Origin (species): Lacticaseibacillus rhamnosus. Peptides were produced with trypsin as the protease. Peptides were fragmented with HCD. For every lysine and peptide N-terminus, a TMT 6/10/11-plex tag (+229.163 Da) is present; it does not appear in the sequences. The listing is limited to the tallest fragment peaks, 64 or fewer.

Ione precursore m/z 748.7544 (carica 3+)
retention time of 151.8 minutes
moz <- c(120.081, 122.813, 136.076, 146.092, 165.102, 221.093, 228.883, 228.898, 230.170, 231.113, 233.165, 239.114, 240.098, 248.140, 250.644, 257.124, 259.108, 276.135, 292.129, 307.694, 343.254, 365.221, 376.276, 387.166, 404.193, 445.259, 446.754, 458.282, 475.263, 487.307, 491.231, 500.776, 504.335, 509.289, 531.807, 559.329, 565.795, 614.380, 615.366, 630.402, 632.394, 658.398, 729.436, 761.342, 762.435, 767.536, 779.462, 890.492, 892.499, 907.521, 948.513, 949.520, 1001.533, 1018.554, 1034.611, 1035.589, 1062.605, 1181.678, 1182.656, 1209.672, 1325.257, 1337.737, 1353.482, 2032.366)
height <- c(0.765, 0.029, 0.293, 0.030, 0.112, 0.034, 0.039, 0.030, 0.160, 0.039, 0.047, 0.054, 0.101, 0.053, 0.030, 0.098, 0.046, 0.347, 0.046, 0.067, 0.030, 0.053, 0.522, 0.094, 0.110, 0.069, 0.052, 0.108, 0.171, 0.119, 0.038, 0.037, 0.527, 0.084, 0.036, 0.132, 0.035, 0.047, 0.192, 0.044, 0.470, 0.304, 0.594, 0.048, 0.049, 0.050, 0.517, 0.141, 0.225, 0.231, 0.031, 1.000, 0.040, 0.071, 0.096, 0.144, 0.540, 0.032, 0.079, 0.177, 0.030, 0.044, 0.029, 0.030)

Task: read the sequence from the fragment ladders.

Precursor neutral mass is 2243.241 Da (m/z 748.7544, charge state 3+).

Here is the y series, read from the C-terminus and starting from water plus a proton (19.018):
y1 376.276: +357.258 = K(+229.16)
y2 504.335: +128.059 = Q
y3 632.394: +128.059 = Q
y4 779.462: +147.068 = F
y5 907.521: +128.059 = Q
y6 1035.589: +128.068 = Q
y7 1182.656: +147.067 = F
Taking the last y ion from MH+ leaves 1061.59 = an unread stretch

b ions: N-terminus first, starting mass one proton (1.007):
b1 343.254: +342.247 = L/I with the terminal +229.16
b2 458.282: +115.028 = D
b3 559.329: +101.047 = T
b4 658.398: +99.069 = V
b5 729.436: +71.038 = A
b6 892.499: +163.063 = Y
b7 949.520: +57.021 = G
b8 1062.605: +113.085 = L/I
b9 1209.672: +147.067 = F
b10 1337.737: +128.065 = Q

matched_peptide = LDTVAYGLFQQFQQK; calculated_mass = 2243.236 Da. Caveat: nothing in these steps tells L from I.

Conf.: 0.99
Fragment annotation: 376.276: y1 | 504.335: y2 | 632.394: y3 | 779.462: y4 | 907.521: y5 | 1035.589: y6 | 1182.656: y7 | 343.254: b1 | 458.282: b2 | 559.329: b3 | 658.398: b4 | 729.436: b5 | 892.499: b6 | 949.520: b7 | 1062.605: b8 | 1209.672: b9 | 1337.737: b10 | 487.307: y2-NH3 | 614.380: y3-H2O | 615.366: y3-NH3 | 762.435: y4-NH3 | 890.492: y5-NH3 | 1018.554: y6-NH3 | 630.402: a4 | 1034.611: a8 | 1181.678: a9 | 221.093: int YG | 248.140: int FQ-CO | 257.124: int QQ | 276.135: int FQ | 292.129: int AYG | 404.193: int FQQ | 120.081: immonium F | 136.076: immonium Y | 230.170: whole tag